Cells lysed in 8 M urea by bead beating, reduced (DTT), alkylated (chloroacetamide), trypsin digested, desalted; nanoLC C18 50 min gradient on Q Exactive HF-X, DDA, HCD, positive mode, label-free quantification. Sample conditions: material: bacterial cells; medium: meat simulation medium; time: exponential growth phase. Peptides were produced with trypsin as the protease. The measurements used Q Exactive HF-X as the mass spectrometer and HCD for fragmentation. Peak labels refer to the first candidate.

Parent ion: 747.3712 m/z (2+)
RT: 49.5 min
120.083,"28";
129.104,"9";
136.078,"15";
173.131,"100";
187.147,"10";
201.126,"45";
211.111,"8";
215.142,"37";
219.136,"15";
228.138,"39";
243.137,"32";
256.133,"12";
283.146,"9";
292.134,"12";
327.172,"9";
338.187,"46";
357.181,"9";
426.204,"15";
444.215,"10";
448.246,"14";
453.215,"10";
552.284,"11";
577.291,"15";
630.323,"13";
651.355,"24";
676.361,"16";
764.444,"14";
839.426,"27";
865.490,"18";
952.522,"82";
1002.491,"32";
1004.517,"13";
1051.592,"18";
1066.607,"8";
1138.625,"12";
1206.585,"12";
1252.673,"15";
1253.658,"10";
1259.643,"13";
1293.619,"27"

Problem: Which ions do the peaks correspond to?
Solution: 120.083 Imm-F, 129.104 y1-H2O, 136.078 Imm-Y, 173.131 a2, 201.126 b2, 292.134 internal SGF, 327.172 b4-H2O, 448.246 y4, 577.291 y5, 676.361 y6, 839.426 y7, 1002.491 y8, 1206.585 y10, 1293.619 y11

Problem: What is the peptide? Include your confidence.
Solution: SLSGFYYVETAEK [almost certain, 99%]